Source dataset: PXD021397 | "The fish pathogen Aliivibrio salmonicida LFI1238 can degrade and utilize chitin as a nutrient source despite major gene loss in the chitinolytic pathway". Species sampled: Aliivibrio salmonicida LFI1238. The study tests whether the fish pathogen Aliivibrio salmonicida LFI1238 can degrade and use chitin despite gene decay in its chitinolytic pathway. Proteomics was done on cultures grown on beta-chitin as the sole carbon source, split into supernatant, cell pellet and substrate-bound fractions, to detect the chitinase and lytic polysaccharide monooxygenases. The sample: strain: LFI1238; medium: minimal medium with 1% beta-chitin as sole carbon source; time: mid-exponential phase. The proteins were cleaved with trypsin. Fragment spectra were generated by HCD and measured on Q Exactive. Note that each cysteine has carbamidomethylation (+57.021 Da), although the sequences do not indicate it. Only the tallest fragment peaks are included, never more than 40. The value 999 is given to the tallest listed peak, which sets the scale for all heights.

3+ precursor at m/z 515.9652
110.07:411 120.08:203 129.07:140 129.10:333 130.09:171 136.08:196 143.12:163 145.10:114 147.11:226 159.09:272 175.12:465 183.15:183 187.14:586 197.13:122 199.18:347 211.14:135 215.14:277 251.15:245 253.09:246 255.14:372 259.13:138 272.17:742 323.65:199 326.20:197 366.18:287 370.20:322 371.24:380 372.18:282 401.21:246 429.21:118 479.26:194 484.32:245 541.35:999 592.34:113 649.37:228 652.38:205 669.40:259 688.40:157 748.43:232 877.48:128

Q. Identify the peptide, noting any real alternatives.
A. {"ILDHLGVEQGLVPR": "99%"}

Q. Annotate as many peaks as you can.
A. 175.12 -> y(1); 272.17 -> y(2); 371.24 -> y(3); 484.32 -> y(4); 541.35 -> y(5); 669.40 -> y(6); 479.26 -> b(4); 592.34 -> b(5); 649.37 -> b(6); 748.43 -> b(7); 877.48 -> b(8); 255.14 -> y(2)-NH3; 652.38 -> y(6)-NH3; 199.18 -> a(2); 197.13 -> internal-VP; 251.15 -> internal-HL; 253.09 -> internal-DH; 366.18 -> internal-LDH; 110.07 -> imm. H

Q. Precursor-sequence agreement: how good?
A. The error is +4.1 ppm, given a calculated m/z of 515.9631.

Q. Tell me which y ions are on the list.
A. y1, y2, y3, y4, y5 and y6.

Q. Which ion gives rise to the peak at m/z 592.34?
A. m/z 592.34 represents b(5), namely the first 5 residues (ILDHL), charge 1+.

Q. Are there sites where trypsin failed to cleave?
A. No missed sites.